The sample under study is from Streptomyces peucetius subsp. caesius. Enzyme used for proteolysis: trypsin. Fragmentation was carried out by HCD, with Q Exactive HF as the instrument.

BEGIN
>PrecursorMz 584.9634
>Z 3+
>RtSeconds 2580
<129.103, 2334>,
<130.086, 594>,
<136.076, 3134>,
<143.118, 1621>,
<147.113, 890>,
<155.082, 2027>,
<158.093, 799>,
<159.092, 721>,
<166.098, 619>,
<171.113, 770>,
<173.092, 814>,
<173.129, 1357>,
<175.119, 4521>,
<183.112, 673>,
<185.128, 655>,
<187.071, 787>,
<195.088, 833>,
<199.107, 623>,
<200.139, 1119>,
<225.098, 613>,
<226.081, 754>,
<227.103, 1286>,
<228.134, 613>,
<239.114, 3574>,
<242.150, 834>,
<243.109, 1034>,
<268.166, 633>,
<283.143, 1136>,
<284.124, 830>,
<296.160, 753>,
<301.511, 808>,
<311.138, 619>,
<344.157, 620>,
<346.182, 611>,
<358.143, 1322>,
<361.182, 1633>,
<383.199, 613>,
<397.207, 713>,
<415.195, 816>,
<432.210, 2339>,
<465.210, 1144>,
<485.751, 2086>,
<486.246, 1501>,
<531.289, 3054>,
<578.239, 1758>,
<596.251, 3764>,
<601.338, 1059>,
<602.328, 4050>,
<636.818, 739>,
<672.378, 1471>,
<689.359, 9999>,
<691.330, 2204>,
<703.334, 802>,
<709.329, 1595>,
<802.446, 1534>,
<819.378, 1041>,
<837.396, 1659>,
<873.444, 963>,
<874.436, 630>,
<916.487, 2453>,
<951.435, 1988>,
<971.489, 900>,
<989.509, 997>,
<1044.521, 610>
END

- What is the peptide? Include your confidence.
  HTPEMIQNLSAVAGER (0.99)

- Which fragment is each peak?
  143.118: internal AV-CO; 158.093: y1-NH3; 171.113: internal AV; 175.119: y1; 187.071: internal GE; 199.107: internal TP; 200.139: internal NL-CO; 227.103: internal PE; 228.134: internal NL; 239.114: b2; 242.150: internal IQ; 243.109: internal QN; 344.157: y3-NH3; 358.143: internal PEM; 361.182: y3; 415.195: y4-NH3; 465.210: b4; 531.289: y5; 578.239: b5-H2O; 596.251: b5; 602.328: y6; 689.359: y7; 691.330: b6-H2O; 709.329: b6; 802.446: y8; 819.378: b7-H2O; 837.396: b7; 916.487: y9; 951.435: b8

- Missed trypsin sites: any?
  No site was missed.

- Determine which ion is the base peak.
  The peak at m/z 689.359 is y7: the last 7 residues (SAVAGER), charge 1+.